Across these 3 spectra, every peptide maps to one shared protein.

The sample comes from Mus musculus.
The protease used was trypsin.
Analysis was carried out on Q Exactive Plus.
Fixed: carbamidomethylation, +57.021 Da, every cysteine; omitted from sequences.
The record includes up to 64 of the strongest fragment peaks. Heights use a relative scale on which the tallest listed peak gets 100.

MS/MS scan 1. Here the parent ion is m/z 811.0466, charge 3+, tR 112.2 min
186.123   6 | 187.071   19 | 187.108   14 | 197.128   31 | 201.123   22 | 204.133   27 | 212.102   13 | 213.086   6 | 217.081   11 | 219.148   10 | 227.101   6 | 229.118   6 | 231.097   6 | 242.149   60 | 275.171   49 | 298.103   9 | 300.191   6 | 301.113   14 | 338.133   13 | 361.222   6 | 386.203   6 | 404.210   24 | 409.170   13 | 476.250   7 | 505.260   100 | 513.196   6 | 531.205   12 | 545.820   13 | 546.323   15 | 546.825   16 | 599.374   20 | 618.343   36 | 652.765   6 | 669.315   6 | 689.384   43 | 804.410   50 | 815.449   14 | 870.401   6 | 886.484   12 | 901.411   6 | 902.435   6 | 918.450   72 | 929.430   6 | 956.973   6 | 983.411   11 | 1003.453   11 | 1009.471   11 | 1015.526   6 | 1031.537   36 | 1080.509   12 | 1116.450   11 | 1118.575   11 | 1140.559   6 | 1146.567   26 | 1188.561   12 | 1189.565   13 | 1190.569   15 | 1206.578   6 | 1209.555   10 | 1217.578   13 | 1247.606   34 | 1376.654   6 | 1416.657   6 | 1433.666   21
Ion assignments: 505.260 (y5), 918.450 (y9), 242.149 (b3), 804.410 (y8), 275.171 (y3), 689.384 (y7), 1031.537 (y10), 618.343 (y6), 1247.606 (y12), 204.133 (y2), 1146.567 (y11), 404.210 (y4), 201.123 (DL-28 internal), 1433.666 (y14), 187.071 (GE internal), 187.108 (y2-17), 301.113 (NDA internal), 409.170 (FSSS internal), 217.081 (TD internal), 476.250 (b5), 870.401 (b9), 386.203 (y4-18), 1416.657 (y14-17), 1376.654 (y13), 213.086 (ET-18 internal), 186.123 (y2-18), 231.097 (ET internal), 229.118 (DL internal)
Best hit: AAVFSSSGYQGETDLNDAITEAGK
Posterior probability: 99%
Not ruled out: nothing close

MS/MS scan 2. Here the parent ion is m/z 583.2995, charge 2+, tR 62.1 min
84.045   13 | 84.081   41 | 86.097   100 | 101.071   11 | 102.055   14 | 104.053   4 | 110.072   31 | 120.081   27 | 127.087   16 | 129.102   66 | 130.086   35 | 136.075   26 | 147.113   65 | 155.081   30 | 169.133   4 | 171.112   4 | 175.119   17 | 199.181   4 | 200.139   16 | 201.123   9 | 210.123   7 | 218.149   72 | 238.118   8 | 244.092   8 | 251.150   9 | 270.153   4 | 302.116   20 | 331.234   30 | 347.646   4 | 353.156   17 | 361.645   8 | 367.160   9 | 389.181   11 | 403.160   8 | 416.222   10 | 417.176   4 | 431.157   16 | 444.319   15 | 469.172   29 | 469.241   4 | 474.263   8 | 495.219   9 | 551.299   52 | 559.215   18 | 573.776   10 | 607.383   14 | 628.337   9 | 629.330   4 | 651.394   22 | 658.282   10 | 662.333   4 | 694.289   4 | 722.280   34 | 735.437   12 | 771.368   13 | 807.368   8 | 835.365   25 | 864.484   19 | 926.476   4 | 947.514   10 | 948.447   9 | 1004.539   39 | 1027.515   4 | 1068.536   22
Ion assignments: 86.097 (immonium L/I), 218.149 (y2), 129.102 (y1-18), 147.113 (y1), 551.299 (parent-64(2+)), 84.081 (immonium K-17), 1004.539 (y9-64), 130.086 (y1-17), 722.280 (b6), 331.234 (y3), 155.081 (b2), 136.075 (immonium Y), 835.365 (b7), 1068.536 (y9), 302.116 (b3), 864.484 (y7), 559.215 (b5), 431.157 (b4), 127.087 (a2), 200.139 (y2-18), 444.319 (y4), 102.055 (immonium E), 607.383 (y5), 84.045 (immonium E-18), 771.368 (b7-64), 735.437 (y6), 101.071 (immonium Q), 947.514 (y8-64), 658.282 (b6-64), 495.219 (b5-64), 367.160 (b4-64), 948.447 (b8), 201.123 (y2-17), 238.118 (b3-64), 807.368 (a7), 403.160 (a4), 104.053 (immonium M), 694.289 (a6)
Best hit: PGM[Oxidation]EQYLLAK
Posterior probability: 99%
Not ruled out: nothing close

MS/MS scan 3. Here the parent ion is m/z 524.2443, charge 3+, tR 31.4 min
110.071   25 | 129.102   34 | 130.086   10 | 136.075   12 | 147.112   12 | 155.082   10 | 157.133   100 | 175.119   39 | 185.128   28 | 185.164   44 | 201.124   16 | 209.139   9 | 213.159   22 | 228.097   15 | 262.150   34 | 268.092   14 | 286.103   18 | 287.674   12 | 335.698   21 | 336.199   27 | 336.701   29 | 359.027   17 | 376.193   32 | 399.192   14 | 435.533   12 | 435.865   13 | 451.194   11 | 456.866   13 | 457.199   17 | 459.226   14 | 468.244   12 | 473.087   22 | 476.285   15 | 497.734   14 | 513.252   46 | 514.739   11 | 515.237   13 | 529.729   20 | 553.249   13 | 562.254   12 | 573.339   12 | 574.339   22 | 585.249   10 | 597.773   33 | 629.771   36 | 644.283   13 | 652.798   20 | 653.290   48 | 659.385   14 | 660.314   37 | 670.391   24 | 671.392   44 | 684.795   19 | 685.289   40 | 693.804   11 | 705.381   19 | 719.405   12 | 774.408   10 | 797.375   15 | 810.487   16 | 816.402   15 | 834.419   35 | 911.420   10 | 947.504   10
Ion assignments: 157.133 (a2), 513.252 (y4), 685.289 (y11-17(2+)), 175.119 (y1), 629.771 (y10(2+)), 597.773 (y10-64(2+)), 376.193 (y3), 185.128 (b2), 110.071 (immonium H), 684.795 (y11-18(2+)), 797.375 (y6), 399.192 (y6(2+)), 693.804 (y11(2+)), 585.249 (y9-18(2+))
Best hit: ALQAEM[Oxidation]NHFHSNR
Posterior probability: 99%
Not ruled out: nothing close

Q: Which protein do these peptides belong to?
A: Sorting nexin-9 (Snx9, Q91VH2).

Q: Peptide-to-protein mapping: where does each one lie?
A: PGMEQYLLAK (214-223), AAVFSSSGYQGETDLNDAITEAGK (446-469), ALQAEMNHFHSNR (547-559).

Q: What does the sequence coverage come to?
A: Covered residues: 47/595 (8%).